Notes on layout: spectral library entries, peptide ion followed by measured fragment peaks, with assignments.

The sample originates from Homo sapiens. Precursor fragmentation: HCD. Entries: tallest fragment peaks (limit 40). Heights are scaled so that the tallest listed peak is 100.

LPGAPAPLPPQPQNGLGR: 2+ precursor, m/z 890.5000
211.143 11 b2
226.118 30 PQ internal
268.165 11 b3
294.951 10
311.208 30 a4
339.203 30 b4
366.177 13
379.234 14 PAPL internal
394.210 17 PGAPA internal
402.245 15 y4
450.246 11
465.244 12
507.293 34 b6
532.285 42 y10^2+
565.272 34 PQPQN internal
578.330 12
604.343 11 b7
637.353 9 y12^2+
637.850 10 y12^2+ iso1
650.358 14
678.355 59
689.435 10 a8
717.431 38 b8
721.401 26 y14^2+
721.898 29 y14^2+ iso1
741.400 12 y7
742.398 14
749.427 17
777.423 100
833.950 12 y17^2+
834.456 20 y17^2+ iso1
862.506 10
966.508 10 y9
1039.588 9 b11
1063.563 88 y10
1273.699 41 y12
1274.695 47 y12 iso1
1441.798 42 y14
1442.785 49
1569.856 9 y16
Estimated probability: 99%

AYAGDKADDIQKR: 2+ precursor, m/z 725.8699
129.102 74
136.075 49 imm Y
141.102 15
169.097 23
175.119 47 y1
195.076 11
207.112 93 a2
213.086 18
226.118 15
235.107 57 b2
240.134 51
241.081 12
283.139 11
303.213 11 y2
306.144 11 b3
311.171 33
342.129 72
360.138 12
372.189 11 AGDK internal
413.165 24
487.272 35 y8^2+
544.355 52 y4
550.296 11
573.296 38 y10^2+
596.872 18
608.815 66 y11^2+
659.382 37 y5
690.346 33 y12^2+
693.837 11
716.368 12
716.861 12 p-H2O^2+
752.456 12
774.407 50 y6
845.445 100 y7
973.541 39 y8
1088.564 18 y9
1145.588 51 y10
1192.744 20
1193.738 35
1216.625 51 y11
Estimated probability: 99%

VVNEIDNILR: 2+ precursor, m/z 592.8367
120.081 4
129.102 6
136.076 11
143.118 4
147.113 3
171.149 60 a2
173.128 7
174.058 4
175.119 16 y1
199.144 23 b2
201.124 4
214.118 3 VN internal
216.098 8 NE-CO internal
226.082 3 NE-H2O internal
239.095 14
244.093 19 NE internal
272.171 3
285.009 19
288.203 7 y2
299.062 15
302.116 3
313.187 9 b3
343.163 6 VNE internal
355.070 61
415.037 3
442.232 3 b4
515.329 19 y4
537.315 8
589.262 7
630.359 41 y5
689.316 3
698.459 4
743.442 42 y6
794.456 3
872.487 21 y7
969.507 13 y8-NH3
986.525 100 y8
1015.577 4
1068.568 7 y9-NH3
1177.521 4
Estimated probability: 99%